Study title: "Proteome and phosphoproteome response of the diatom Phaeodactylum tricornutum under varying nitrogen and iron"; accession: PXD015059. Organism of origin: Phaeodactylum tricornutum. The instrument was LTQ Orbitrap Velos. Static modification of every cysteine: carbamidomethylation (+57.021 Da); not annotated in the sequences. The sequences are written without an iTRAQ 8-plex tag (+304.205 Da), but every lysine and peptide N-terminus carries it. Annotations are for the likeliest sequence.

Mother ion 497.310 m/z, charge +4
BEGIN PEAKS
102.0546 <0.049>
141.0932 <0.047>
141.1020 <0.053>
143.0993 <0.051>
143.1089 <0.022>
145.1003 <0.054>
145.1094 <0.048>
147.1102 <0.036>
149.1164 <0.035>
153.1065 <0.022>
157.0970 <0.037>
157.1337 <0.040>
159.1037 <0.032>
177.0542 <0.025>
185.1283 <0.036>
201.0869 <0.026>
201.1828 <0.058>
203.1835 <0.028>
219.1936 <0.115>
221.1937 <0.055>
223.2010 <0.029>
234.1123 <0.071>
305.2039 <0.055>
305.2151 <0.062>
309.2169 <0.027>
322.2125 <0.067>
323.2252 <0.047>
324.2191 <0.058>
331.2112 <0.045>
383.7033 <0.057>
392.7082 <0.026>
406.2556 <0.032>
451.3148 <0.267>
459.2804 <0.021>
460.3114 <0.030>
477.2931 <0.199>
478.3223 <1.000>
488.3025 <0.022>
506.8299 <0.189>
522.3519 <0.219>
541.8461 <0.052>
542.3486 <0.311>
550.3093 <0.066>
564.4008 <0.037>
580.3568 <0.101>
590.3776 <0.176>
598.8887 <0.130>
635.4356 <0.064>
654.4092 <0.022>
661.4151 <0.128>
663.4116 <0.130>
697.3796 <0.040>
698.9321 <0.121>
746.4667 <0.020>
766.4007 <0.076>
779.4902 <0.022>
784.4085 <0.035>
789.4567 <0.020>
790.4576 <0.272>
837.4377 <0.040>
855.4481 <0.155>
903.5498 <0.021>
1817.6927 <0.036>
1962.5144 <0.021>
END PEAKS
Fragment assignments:
102.0546	immonium E
305.2151	cleaved tag
406.2556	b1
451.3148	y1
459.2804	b2-18
477.2931	b2
506.8299	y3(2+)
542.3486	y4(2+)
580.3568	y2
590.3776	b3
598.8887	y5(2+)
654.4092	y6-18(2+)
661.4151	b4
663.4116	y6(2+)
698.9321	y7(2+)
746.4667	y8-18(2+)
790.4576	b5
Candidate: TALAEIAKEK
Confidence in the match: confident
PTMs: only the fixed ones; Calculated mass: 1985.2289 Da; Intensity explained: 41%; Bond coverage: 9 of 9; Precursor neutral mass: 1985.211 Da; Order not fixed by the main ion series: none